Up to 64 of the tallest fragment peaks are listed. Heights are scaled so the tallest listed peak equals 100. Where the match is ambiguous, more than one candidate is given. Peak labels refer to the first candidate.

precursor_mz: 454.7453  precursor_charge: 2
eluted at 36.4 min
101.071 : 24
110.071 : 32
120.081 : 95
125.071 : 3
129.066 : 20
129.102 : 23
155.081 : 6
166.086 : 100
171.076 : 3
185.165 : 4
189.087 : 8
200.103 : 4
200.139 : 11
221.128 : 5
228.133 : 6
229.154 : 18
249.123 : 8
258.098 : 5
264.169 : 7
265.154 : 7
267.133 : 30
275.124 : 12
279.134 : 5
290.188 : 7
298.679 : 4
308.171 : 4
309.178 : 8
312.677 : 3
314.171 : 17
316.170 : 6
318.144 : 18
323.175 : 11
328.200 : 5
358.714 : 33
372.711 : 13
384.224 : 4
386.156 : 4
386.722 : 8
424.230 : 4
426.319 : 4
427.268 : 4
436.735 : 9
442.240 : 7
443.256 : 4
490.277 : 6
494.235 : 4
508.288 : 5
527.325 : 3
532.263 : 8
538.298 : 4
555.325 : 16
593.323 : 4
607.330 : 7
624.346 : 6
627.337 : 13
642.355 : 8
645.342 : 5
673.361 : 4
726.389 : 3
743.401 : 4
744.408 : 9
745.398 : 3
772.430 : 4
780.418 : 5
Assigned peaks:
mz,ion
101.071,a2
120.081,Imm-F
129.066,b2
166.086,y1
171.076,int(ST-H2O)
189.087,int(ST)
200.103,b3
200.139,int(AK)
228.133,int(NL)
249.123,y2-H2O
267.133,y2
312.677,b7-H2O(2+)
328.200,b4
424.230,b5-H2O
427.268,int(AKNL)
442.240,b5
538.298,b6-NH3
555.325,b6
624.346,b7-H2O
642.355,b7
743.401,b8
780.418,y7
Putative peptide: GAAKNLSTF - confident, 99%
Formula: C40H65N11O13
Backbone bonds with an ion: 7 of 8
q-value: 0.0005
Protein: Glutamine amidotransferase-like class 1 domain-containing protein 3, mitochondrial (GATD3, P0DPI2)
Protein's organism: Homo sapiens
Neutral mass: 907.476 Da
Residues whose order the peaks leave open: G1-A2

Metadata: Sample origin: Homo sapiens. Experimental condition: material: prefrontal cortex, sarkosyl-insoluble filament extract; clinical group: FTLD-TDP type C; extract: sarkosyl-insoluble, chymotrypsin digest; fraction: 2. Enzyme: chymotrypsin. Data were collected with HCD fragmentation on Q Exactive Plus.